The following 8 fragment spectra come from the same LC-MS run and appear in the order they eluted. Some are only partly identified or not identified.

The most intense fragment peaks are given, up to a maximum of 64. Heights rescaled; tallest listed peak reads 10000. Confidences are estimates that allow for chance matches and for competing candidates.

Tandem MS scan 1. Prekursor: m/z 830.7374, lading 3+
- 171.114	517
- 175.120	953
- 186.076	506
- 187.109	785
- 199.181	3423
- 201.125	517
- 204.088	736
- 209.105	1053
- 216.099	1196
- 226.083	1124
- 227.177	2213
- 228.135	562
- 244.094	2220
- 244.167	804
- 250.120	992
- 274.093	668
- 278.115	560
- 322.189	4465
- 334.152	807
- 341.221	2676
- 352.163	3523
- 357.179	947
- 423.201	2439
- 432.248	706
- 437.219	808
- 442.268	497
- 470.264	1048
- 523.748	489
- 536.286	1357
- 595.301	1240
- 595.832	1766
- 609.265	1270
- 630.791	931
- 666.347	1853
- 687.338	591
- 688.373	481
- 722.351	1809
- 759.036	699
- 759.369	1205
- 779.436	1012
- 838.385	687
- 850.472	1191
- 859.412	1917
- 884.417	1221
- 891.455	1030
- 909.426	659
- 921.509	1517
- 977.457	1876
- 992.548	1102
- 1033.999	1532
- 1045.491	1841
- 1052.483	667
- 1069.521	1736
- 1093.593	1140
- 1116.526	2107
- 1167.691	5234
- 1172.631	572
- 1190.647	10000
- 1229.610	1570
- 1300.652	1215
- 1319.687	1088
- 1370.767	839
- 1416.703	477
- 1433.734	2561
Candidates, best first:
* DVHALWSNEHALAWHLGDDFR with an M+1 precursor (confidence 0.99)
Modifications: none | Precursor neutral mass: 2489.190 Da (M+1 peak)
Fragment ions: [(322.189, "y2+"), (352.163, "b3+"), (423.201, "b4+"), (1116.526, "y9+"), (859.412, "y7+"), (977.457, "y16++"), (1045.491, "y8+"), (1069.521, "y18++"), (1229.610, "y10+"), (1033.999, "y17++"), (536.286, "b5+"), (609.265, "y5+"), (884.417, "b15++"), (1300.652, "y11+"), (759.369, "y19+++ isotope"), (175.120, "y1+"), (630.791, "b11++"), (437.219, "y3+"), (334.152, "b3-H2O+"), (187.109, "a2+"), (759.036, "y19+++"), (1052.483, "b9+"), (687.338, "b12++")]

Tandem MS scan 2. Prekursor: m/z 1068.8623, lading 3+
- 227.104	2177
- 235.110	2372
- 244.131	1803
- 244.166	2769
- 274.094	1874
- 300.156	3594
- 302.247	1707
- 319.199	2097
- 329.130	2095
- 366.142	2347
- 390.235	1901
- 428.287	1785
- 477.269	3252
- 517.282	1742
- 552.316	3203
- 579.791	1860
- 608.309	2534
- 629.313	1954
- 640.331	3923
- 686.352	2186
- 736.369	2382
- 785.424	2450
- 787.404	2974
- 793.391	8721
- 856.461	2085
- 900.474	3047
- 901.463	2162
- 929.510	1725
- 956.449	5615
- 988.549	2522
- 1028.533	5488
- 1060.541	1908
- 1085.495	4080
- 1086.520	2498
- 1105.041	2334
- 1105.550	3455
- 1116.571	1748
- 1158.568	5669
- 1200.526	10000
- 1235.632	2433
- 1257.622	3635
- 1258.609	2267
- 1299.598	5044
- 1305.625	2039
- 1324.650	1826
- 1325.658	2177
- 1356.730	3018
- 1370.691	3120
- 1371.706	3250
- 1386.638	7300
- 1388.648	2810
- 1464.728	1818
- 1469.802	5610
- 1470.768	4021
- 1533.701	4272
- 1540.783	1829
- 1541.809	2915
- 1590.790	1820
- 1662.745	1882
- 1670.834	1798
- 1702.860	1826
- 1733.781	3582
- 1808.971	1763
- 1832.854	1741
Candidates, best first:
* KDPEGLFLQDNIVAEFSVDEYGQMSATAK with an M+2 precursor (confidence 0.65)
* KDPEGLFLQDN(+0.98)IVAEFSVDEYGQMSATAK with an M+1 precursor (confidence 0.30)
Deamidation and a 13C precursor both add about 1 Da.
Precursor neutral mass: 3203.565 Da (M+2 peak)
Fragment ions (top candidate): [(1200.526, "y11+"), (793.391, "y8+"), (1386.638, "y13+"), (956.449, "y9+"), (1028.533, "b9+"), (1299.598, "y12+"), (1533.701, "y14+"), (1085.495, "y10+"), (640.331, "b6+"), (1257.622, "b11+"), (300.156, "internal-EGL"), (1733.781, "y16+"), (477.269, "y5+"), (1371.706, "b12+ isotope"), (1370.691, "b12+"), (900.474, "b8+"), (787.404, "b7+"), (608.309, "y6+"), (736.369, "y7+"), (235.110, "internal-FS"), (227.104, "b2-NH3+"), (319.199, "y3+"), (629.313, "b11++"), (390.235, "y4+"), (1662.745, "y15+"), (1540.783, "b14+"), (244.131, "b2+"), (1832.854, "y17+")]

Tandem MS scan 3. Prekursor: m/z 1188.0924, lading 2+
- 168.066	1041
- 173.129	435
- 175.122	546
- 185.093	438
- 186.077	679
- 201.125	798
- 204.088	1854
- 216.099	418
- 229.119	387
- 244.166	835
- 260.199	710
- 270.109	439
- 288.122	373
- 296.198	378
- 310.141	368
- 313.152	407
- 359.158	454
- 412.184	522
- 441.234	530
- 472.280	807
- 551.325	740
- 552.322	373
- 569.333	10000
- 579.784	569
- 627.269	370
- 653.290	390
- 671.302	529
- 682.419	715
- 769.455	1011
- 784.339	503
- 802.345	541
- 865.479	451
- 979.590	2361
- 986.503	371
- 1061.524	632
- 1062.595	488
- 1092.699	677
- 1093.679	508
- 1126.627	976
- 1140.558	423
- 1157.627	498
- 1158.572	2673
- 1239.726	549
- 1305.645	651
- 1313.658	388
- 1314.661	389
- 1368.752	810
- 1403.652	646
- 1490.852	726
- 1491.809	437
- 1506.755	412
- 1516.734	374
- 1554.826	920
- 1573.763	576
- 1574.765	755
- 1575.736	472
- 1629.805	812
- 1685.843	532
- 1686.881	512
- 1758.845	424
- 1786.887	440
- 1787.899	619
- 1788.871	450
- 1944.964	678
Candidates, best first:
* GTEAAGTTMWEIM(+15.99)PISLPPDLK with an M+1 precursor (confidence 0.99)
Modifications: oxidation on M13 | Precursor neutral mass: 2374.170 Da (M+1 peak)
Fragment ions: [(569.333, "y5+"), (979.590, "y9+"), (769.455, "y7+"), (1126.627, "y10+"), (1554.826, "y13+"), (1368.752, "y12+"), (472.280, "y4+"), (201.125, "internal-IS"), (551.325, "y5-H2O+"), (682.419, "y6+"), (260.199, "y2+"), (1944.964, "y17+"), (1239.726, "y11+"), (802.345, "b9-H2O+"), (671.302, "b8-H2O+"), (412.184, "b5-H2O+"), (359.158, "b4+"), (270.109, "b3-H2O+"), (173.129, "internal-IS-CO"), (229.119, "internal-DL"), (288.122, "b3+"), (310.141, "internal-PPD")]

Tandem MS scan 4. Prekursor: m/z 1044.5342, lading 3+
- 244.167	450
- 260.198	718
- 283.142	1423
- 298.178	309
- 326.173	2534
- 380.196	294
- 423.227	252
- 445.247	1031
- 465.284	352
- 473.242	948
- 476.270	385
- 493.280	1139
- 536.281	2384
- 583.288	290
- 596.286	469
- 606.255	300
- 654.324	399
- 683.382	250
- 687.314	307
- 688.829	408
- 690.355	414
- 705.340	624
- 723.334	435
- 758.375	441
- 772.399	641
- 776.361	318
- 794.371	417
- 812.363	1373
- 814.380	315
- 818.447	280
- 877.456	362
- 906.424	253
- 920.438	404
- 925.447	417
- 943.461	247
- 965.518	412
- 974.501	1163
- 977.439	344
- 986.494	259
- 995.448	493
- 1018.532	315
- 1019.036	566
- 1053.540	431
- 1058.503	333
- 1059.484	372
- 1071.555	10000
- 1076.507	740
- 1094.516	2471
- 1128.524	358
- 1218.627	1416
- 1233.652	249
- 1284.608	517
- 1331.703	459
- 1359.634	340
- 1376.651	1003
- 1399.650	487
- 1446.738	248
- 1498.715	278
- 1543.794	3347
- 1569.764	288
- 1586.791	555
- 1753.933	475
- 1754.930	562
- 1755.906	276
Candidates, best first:
* TSSGGSFVASNVPNAPIPDLFPPC(+57.02)QITDLK with an M+2 precursor (confidence 0.90)
Modifications: carbamidomethylation on C24 | Precursor neutral mass: 3130.581 Da (M+2 peak)
Fragment ions: [(1071.555, "y9+"), (1543.794, "y13+"), (326.173, "internal-IPD"), (1094.516, "b12+"), (536.281, "y9++"), (283.142, "internal-PNA"), (1218.627, "y10+"), (974.501, "y8+"), (493.280, "internal-PNAPI"), (1376.651, "b15+"), (473.242, "internal-PDLF"), (1076.507, "b12-H2O+"), (260.198, "y2+"), (772.399, "y13++"), (1019.036, "y18++ isotope"), (1754.930, "y15+ isotope"), (1586.791, "b17+"), (995.448, "b11+"), (1753.933, "y15+"), (596.286, "internal-PPC(+57.02)QI"), (1331.703, "y11+"), (723.334, "b8+"), (1053.540, "y9-H2O+"), (794.371, "b9+"), (476.270, "y4+"), (877.456, "y7+"), (977.439, "b11-H2O+"), (1359.634, "b15-NH3+"), (776.361, "b9-H2O+"), (1018.532, "y18++"), (606.255, "b7-H2O+"), (380.196, "internal-PNAP"), (1569.764, "b17-NH3+"), (423.227, "internal-PIPD"), (683.382, "internal-PIPDLF"), (1446.738, "y12+")]

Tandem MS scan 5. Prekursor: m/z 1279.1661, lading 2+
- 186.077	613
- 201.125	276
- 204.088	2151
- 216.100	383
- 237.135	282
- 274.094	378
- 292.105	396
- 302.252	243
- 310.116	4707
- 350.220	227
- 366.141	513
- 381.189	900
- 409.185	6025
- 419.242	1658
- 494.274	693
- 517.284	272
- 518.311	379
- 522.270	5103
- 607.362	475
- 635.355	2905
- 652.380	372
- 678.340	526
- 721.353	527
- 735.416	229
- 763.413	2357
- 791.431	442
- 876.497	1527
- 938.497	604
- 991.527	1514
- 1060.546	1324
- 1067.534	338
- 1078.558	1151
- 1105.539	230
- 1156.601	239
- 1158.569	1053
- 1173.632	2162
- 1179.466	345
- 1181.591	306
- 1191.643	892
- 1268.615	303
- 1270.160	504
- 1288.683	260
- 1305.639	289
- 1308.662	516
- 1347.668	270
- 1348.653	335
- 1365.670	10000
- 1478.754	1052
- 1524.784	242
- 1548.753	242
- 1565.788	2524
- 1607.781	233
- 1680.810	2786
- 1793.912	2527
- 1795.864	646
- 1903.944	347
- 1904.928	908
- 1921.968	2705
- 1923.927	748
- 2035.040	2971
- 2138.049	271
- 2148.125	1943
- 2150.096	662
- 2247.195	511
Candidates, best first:
* DGHVILQLDSIPSNEFLC(+57.02)VPFR with an M+1 precursor (confidence 0.99)
Modifications: carbamidomethylation on C18 | Precursor neutral mass: 2556.318 Da (M+1 peak)
Fragment ions: [(1365.670, "y11+"), (409.185, "b4+"), (522.270, "b5+"), (310.116, "b3+"), (2035.040, "y17+"), (635.355, "b6+"), (1680.810, "y14+"), (1921.968, "y16+"), (1793.912, "y15+"), (1565.788, "y13+"), (763.413, "b7+"), (1173.632, "b11-H2O+"), (2148.125, "y18+"), (419.242, "y3+"), (876.497, "b8+"), (991.527, "b9+"), (1060.546, "b10-H2O+"), (1078.558, "b10+"), (1478.754, "y12+"), (1904.928, "y16-NH3+"), (381.189, "a4+"), (1191.643, "b11+"), (494.274, "a5+"), (938.497, "y7+"), (678.340, "y5+"), (2247.195, "y19+"), (607.362, "a6+"), (791.431, "y6+"), (292.105, "b3-H2O+"), (518.311, "y4+"), (1903.944, "y16-H2O+"), (1067.534, "y8+"), (1348.653, "y11-NH3+"), (1181.591, "y9+"), (1268.615, "y10+"), (237.135, "internal-HV"), (201.125, "internal-SI"), (1347.668, "y11-H2O+"), (1548.753, "y13-NH3+"), (735.416, "a7+"), (350.220, "internal-HVI")]

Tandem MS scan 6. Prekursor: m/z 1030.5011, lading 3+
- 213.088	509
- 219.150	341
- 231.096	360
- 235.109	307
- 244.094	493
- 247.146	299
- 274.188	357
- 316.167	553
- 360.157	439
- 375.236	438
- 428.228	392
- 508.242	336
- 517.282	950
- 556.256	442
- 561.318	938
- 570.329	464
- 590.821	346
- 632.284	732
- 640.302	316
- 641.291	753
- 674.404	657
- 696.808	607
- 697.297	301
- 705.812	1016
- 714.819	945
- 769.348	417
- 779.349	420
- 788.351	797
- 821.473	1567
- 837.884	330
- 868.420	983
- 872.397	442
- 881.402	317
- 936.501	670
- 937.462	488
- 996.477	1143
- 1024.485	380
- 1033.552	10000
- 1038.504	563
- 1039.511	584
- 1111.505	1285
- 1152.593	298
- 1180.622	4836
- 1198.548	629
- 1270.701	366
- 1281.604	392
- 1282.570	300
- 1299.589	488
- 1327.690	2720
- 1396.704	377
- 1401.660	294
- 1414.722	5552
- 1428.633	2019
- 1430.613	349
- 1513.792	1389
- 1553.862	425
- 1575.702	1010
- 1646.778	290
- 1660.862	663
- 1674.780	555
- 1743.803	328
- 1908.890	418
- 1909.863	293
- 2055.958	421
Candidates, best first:
* SSPRPDEVQDSTEFVSFFPDFIWTVR with an M+1 precursor (confidence 0.99)
Modifications: none | Precursor neutral mass: 3088.481 Da (M+1 peak)
Fragment ions: [(1033.552, "y8+"), (1414.722, "y11+"), (1180.622, "y9+"), (1327.690, "y10+"), (1428.633, "b13+"), (821.473, "y6+"), (1513.792, "y12+"), (1111.505, "b10+"), (996.477, "b9+"), (705.812, "b13-H2O++"), (1575.702, "b14+"), (868.420, "b8+"), (517.282, "y8++"), (714.819, "b13++"), (561.318, "y4+"), (788.351, "b14++"), (641.291, "b12-H2O++"), (936.501, "y7+"), (1660.862, "y13+"), (674.404, "y5+"), (1198.548, "b11+"), (1038.504, "y17-NH3++"), (1674.780, "b15+"), (213.088, "internal-PD"), (244.094, "internal-QD"), (937.462, "y15-NH3++"), (1299.589, "b12+"), (556.256, "b10++"), (872.397, "b16-H2O++"), (360.157, "internal-FPD"), (375.236, "y3+"), (2055.958, "b18+"), (779.349, "b14-H2O++"), (1908.890, "b17+"), (769.348, "b7+"), (428.228, "b4+"), (1024.485, "precursor-NH3+++"), (1396.704, "y11-H2O+"), (274.188, "y2+"), (590.821, "y9++"), (219.150, "internal-FV-CO"), (837.884, "b15++"), (1743.803, "b16-H2O+"), (881.402, "b16++"), (640.302, "b6+"), (235.109, "internal-SF"), (1282.570, "b12-NH3+"), (247.146, "internal-FV"), (1646.778, "a15+")]

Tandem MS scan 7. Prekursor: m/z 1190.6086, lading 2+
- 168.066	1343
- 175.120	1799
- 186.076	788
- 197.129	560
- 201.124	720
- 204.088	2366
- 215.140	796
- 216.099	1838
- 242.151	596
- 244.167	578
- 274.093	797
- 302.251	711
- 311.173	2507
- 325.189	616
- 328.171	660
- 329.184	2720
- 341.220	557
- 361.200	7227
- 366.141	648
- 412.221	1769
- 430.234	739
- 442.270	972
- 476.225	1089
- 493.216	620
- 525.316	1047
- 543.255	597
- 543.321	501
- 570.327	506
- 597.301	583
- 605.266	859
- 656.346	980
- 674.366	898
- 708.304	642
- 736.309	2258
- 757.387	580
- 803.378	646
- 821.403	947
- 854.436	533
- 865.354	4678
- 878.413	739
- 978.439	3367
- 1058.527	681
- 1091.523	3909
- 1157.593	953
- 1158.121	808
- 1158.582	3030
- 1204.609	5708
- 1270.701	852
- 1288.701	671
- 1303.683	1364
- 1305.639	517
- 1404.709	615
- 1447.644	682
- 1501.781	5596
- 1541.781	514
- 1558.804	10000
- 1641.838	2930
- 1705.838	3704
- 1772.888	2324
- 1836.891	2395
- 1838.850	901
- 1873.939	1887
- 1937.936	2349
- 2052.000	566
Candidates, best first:
* ISQLTMM(+15.99)GPTVLLIEMEDWR with an M+1 precursor (confidence 0.99)
Modifications: oxidation on M7 | Precursor neutral mass: 2379.203 Da (M+1 peak)
Fragment ions: [(1558.804, "y13+"), (361.200, "y2+"), (1204.609, "y9+"), (1501.781, "y12+"), (865.354, "y6+"), (1091.523, "y8+"), (1705.838, "y14+"), (978.439, "y7+"), (1158.582, "b11-NH3+"), (1641.838, "y14-CH4SO+"), (329.184, "b3+"), (311.173, "b3-H2O+"), (1836.891, "y15+"), (1937.936, "y16+"), (1772.888, "y15-CH4SO+"), (736.309, "y5+"), (1873.939, "y16-CH4SO+"), (216.099, "internal-SQ"), (175.120, "y1+"), (1303.683, "y10+"), (476.225, "y3+"), (525.316, "b5-H2O+"), (656.346, "b6-H2O+"), (442.270, "b4+"), (1157.593, "b11-H2O+"), (821.403, "b7+"), (674.366, "b6+"), (605.266, "y4+"), (215.140, "internal-LT"), (430.234, "internal-SQLT"), (878.413, "b8+"), (201.124, "b2+"), (1058.527, "b10-H2O+"), (803.378, "b7-H2O+"), (493.216, "internal-LTMM(+15.99)"), (1404.709, "y11+"), (242.151, "internal-QL"), (197.129, "internal-LT-H2O"), (1541.781, "y13-NH3+"), (543.321, "b5+")]

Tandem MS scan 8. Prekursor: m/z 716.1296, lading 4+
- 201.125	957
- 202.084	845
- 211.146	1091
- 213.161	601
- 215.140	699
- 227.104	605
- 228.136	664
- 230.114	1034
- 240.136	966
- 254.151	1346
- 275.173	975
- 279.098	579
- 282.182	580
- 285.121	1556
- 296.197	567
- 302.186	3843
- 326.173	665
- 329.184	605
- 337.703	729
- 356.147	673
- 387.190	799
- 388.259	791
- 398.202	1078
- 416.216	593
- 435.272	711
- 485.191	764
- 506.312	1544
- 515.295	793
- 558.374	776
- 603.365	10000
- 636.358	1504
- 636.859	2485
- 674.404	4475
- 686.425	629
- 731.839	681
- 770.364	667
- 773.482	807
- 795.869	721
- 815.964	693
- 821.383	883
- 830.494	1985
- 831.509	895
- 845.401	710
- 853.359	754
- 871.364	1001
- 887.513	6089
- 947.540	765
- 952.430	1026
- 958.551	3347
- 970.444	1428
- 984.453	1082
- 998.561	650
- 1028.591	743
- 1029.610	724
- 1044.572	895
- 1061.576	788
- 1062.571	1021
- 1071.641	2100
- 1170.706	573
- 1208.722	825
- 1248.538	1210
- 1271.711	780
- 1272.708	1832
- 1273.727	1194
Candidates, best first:
* EKEPEEEVYDLTQVVLAGGVAPALFR with an M+2 precursor (confidence 0.99)
Modifications: none | Precursor neutral mass: 2860.489 Da (M+2 peak)
Fragment ions: [(603.365, "y5+"), (887.513, "y9+"), (674.404, "y6+"), (302.186, "y5++"), (958.551, "y10+"), (1071.641, "y11+"), (830.494, "y8+"), (506.312, "y4+"), (970.444, "b8+"), (1248.538, "b10+"), (230.114, "internal-TQ"), (952.430, "b8-H2O+"), (871.364, "b7+"), (240.136, "b2-H2O+"), (773.482, "y7+"), (387.190, "b3+"), (485.191, "internal-EPEE"), (853.359, "b7-H2O+"), (337.703, "y6++"), (795.869, "b13++"), (435.272, "y3+"), (845.401, "b14++"), (215.140, "internal-LT"), (731.839, "b12++"), (356.147, "internal-EPE"), (228.136, "internal-QV"), (329.184, "internal-TQV"), (227.104, "internal-EP"), (213.161, "internal-VL"), (282.182, "internal-PAL"), (279.098, "internal-YD"), (1170.706, "y12+")]

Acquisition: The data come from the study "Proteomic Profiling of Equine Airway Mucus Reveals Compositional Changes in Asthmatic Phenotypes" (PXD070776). Sample species: Equus caballus. The protease used was trypsin. Fragmentation: HCD; instrument: Q Exactive HF.